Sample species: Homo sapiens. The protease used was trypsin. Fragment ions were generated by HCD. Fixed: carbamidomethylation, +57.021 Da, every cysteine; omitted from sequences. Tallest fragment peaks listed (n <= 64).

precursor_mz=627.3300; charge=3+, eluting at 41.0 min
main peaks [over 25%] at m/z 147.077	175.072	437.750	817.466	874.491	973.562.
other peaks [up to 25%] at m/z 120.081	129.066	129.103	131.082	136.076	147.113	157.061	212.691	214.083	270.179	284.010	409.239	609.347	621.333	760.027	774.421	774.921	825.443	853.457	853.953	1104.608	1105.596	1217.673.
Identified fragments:
147.113 → y1
817.466 → y7
409.239 → y7^2
874.491 → y8
437.750 → y8^2
973.562 → y9
1104.608 → y10
1217.673 → y11
609.347 → y11^2
774.421 → y15^2
853.457 → y17^2
175.072 → b2
129.103 → y1-H2O
157.061 → b2-H2O
214.083 → b3-H2O
147.077 → a2
621.333 → parent-H2O^3
120.081 → Imm-F
853.953 → y17^2+i
Putative IDs:
* SSGTSSGVLMVGPNFRVGK, 0.90
Mods: none | Formula: C80H134N24O26S | Monoisotopic mass: 1878.9622 Da | Mass error: +3.2 ppm | Share of listed intensity explained: 84% | Protein match: Casein kinase I isoform gamma-2 (CSNK1G2, P78368) | Position in protein: 32-50 | Organism: Homo sapiens